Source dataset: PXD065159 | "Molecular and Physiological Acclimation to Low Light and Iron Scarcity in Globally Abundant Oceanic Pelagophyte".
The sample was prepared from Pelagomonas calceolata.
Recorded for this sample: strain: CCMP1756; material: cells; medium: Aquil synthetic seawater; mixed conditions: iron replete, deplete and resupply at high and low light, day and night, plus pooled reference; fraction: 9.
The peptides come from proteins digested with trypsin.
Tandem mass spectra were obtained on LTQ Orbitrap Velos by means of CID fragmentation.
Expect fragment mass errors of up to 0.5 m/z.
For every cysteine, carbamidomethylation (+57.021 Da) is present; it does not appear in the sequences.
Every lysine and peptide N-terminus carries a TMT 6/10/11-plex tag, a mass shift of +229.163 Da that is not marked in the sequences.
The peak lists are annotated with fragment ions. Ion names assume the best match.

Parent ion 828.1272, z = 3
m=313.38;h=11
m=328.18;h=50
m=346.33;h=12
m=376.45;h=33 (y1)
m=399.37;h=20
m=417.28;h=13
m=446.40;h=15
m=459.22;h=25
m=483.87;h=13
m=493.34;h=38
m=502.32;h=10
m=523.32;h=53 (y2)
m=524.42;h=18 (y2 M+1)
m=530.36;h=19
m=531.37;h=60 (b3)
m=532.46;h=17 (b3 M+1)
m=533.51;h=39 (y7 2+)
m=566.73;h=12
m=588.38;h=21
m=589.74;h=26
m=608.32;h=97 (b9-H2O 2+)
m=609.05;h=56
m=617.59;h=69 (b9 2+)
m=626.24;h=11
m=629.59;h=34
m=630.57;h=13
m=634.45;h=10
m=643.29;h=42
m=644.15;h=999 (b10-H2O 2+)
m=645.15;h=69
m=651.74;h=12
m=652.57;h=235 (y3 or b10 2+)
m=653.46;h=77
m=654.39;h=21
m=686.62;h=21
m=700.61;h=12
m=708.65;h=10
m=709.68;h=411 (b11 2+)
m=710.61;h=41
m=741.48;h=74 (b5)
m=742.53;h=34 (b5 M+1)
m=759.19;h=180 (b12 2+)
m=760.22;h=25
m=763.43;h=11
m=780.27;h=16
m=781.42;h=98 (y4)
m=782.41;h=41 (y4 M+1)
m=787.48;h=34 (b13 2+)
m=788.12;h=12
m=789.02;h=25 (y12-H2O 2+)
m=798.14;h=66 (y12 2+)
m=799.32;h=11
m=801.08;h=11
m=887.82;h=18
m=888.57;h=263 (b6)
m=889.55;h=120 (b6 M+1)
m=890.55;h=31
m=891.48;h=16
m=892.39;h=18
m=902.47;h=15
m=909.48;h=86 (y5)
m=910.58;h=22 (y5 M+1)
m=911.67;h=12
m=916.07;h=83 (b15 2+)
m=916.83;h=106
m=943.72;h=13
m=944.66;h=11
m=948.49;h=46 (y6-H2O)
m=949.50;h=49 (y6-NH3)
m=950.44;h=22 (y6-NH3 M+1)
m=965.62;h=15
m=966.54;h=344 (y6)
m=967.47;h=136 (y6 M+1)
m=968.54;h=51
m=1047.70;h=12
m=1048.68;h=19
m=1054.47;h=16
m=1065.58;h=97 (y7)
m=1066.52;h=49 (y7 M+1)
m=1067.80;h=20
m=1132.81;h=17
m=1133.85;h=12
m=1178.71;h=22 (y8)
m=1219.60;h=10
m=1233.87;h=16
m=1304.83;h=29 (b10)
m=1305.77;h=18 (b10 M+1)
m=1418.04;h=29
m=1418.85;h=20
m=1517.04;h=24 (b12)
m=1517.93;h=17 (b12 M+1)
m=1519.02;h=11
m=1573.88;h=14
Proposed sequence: TSLPIFPFTAIVGQEEM(ox)K
Confidence: confident, 99%
Molecular formula: C109[13C]8H186N22[15N]2O32S
Monoisotopic mass: 2481.3595 Da
Matched intensity: 76%
Bond coverage: 12 of 17